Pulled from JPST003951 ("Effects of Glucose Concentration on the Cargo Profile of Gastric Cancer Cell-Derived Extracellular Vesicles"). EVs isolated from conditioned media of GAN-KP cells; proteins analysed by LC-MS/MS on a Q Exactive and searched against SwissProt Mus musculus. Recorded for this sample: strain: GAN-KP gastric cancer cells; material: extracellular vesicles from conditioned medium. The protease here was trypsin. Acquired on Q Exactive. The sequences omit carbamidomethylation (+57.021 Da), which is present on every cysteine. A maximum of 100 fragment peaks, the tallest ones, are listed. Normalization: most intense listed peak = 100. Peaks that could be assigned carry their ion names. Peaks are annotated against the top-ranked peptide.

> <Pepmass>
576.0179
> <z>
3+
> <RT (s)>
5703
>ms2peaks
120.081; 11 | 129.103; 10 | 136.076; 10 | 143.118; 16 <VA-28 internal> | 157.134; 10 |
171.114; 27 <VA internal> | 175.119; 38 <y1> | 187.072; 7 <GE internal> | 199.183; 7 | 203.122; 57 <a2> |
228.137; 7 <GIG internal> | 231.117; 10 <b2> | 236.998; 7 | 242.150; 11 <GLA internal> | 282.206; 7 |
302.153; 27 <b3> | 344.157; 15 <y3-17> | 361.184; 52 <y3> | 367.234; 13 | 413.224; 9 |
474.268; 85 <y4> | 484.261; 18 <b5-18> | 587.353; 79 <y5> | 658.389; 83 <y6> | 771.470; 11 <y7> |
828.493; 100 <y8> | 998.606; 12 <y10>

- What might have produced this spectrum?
  1. MVALSLLGIGLALLGER: confident